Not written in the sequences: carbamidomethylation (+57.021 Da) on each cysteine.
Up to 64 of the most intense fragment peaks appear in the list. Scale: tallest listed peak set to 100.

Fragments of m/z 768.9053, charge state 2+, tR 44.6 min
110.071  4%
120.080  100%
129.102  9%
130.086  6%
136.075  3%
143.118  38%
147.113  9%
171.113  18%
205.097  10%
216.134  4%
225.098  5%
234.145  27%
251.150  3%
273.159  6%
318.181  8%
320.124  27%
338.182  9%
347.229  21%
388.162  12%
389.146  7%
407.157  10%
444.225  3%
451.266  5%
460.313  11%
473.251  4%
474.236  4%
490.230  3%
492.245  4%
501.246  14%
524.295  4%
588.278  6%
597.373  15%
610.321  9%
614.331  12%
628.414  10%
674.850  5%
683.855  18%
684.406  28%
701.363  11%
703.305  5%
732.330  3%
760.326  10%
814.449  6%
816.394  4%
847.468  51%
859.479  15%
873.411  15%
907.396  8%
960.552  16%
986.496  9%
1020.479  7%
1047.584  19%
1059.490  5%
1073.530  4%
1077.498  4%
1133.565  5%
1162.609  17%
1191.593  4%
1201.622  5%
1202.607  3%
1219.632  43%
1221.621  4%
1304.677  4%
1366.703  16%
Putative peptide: GLFGN(+0.98)SIYSHILSK
Confidence: 99%
Elemental formula: C71H109N17O21
Calculated mass: 1535.7984 Da
Precursor error: -1.5 ppm
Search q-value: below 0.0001
Measured neutral mass: 1535.796 Da
Residues the ladder does not order: G1-L2
Identified fragments:
Imm-H 110.071
Imm-F 120.080
y1-H2O 129.102
y1-NH3 130.086
Imm-Y 136.075
a2 143.118
y1 147.113
b2 171.113
FG internal 205.097
y2-H2O 216.134
SH internal 225.098
y2 234.145
HI internal 251.150
b3 318.181
FGN(+0.98) internal 320.124
SHI internal 338.182
y3 347.229
YSH internal 388.162
FGN(+0.98)S internal 407.157
SHIL internal 451.266
y4 460.313
b5 490.230
IYSH internal 501.246
y9^2 524.295
y5 597.373
y11^2 610.321
y12-H2O^2 674.850
y12^2 683.855
y6 684.406
y7 847.468
y8 960.552
y9 1047.584
b10-H2O 1059.490
b10 1077.498
y10 1162.609
y11-H2O 1201.622
y11-NH3 1202.607
y11 1219.632
y12 1366.703

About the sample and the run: Organism: Prevotella intermedia ATCC 25611 = DSM 20706. Experimental condition: strain: ATCC 25611; medium: brain-heart infusion and tryptic soy broth with hemin, vitamin K and cysteine; time: 24 h growth. Protein cleavage by trypsin. What were the spectra measured on? Orbitrap Fusion Lumos.